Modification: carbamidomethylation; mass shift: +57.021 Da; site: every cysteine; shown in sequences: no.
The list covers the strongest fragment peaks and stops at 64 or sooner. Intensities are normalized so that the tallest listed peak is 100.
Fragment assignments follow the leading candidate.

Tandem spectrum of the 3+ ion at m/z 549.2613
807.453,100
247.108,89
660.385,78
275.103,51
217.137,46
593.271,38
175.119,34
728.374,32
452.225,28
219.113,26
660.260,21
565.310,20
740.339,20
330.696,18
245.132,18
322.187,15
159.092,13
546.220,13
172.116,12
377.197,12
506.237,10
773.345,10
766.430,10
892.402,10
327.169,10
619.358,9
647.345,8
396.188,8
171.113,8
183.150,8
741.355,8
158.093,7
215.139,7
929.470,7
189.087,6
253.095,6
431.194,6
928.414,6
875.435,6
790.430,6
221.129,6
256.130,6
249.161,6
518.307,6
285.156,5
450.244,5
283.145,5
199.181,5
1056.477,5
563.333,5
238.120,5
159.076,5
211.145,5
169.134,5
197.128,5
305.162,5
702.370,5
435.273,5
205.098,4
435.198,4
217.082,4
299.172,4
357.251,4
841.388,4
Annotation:
- 158.093: y1-NH3
- 175.119: y1
- 217.137: a2
- 238.120: internal PTG-H2O
- 245.132: b2
- 256.130: internal PTG
- 327.169: internal PTGA
- 377.197: y3
- 506.237: y4
- 593.271: y5
- 740.339: y6
- 841.388: y7
- 928.414: y8
- 1056.477: y10
Potential peptides:
1. MIFPTGASTFSEAMR	99%
PTMs: none | Elemental formula: C72H112N18O22S2 | Theoretical neutral mass: 1644.7640 Da | Explained intensity: 23% | Cleavages seen: 9 of 14 | Specificity: one end was not made by the enzyme | Order taken from the database: M1-I2, F3-T5, G6-A7, A13-M14

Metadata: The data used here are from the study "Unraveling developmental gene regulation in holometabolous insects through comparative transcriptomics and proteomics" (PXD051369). Organism: Bombyx mori. Recorded for this sample: material: whole animal; time: egg, freshly laid (white); stage: egg. Proteins were cut into peptides with trypsin. The mass spectrometer used was Orbitrap Exploris 480, with HCD as the fragmentation method.